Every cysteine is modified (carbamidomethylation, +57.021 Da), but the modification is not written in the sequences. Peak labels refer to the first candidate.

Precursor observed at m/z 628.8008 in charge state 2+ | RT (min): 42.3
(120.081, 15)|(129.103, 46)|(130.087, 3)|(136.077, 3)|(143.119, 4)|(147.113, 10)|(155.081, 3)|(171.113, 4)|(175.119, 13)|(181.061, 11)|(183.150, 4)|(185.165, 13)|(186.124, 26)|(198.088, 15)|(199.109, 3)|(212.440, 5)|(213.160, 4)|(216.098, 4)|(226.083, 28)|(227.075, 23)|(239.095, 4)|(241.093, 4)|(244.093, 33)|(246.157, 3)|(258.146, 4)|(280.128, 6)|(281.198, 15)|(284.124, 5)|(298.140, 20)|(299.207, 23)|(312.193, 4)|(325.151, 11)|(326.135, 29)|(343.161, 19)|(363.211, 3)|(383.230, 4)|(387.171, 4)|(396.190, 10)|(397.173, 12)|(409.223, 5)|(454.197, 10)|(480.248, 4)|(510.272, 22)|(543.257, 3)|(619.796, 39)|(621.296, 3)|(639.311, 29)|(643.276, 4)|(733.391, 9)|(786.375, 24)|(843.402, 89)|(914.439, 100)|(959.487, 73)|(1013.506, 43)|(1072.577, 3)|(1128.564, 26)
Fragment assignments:
175.119 y1 +R
246.157 y2 +A
409.223 y3 +Y
510.272 y4 +T
639.311 y5 +E
786.375 y6 +F
843.402 y7 +G
914.439 y8 +A
1013.506 y9 +V
244.093 b2 +QD
343.161 b3 +V
621.296 y5-H2O
226.083 b2-H2O
325.151 b3-H2O
326.135 b3-NH3
396.190 b4-H2O
397.173 b4-NH3
454.197 b5-NH3
216.098 a2
619.796 precursor-H2O++
143.119 int. VA-CO
171.113 int. VA
120.081 immonium F
136.077 immonium Y
Best candidate: QDVAGFETYAR (secure, 99%)
Source protein: DnaJ domain protein (BruAb1_1440, Q57C64); Location: 91-101; Organism: Brucella abortus; Residues the ladder does not order: Q1-D2
Likely also present: GKIPELMGDVAK (2+), giving y1 147.113, b2 186.124, b3 299.207, y7 733.391, y9 959.487, y10 1072.577

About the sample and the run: Source species: Brucella abortus. Digest: trypsin. Recorded on Q Exactive.